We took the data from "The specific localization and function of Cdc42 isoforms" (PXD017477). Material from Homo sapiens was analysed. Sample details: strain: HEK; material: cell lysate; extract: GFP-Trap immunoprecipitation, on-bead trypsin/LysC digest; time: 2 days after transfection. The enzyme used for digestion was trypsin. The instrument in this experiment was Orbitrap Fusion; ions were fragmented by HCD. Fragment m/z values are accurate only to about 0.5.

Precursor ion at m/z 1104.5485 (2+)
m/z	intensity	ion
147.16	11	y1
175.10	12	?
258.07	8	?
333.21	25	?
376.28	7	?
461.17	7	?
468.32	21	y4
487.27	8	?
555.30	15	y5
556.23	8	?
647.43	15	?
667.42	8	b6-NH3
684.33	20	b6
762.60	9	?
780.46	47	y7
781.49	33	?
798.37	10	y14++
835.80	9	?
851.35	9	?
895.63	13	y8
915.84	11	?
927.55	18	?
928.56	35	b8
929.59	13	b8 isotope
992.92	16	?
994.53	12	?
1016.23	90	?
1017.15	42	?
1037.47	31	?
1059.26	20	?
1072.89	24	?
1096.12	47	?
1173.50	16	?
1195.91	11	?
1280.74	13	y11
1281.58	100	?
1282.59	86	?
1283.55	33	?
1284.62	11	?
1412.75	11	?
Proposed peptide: LLEQEALMEQQDPKSPSHK 90%
Chemical formula: C94H154N26O33S
Calculated monoisotopic mass: 2207.0892 Da
Mass error: -3.1 ppm
Bonds covered: 8 of 18
Measured neutral mass: 2207.082 Da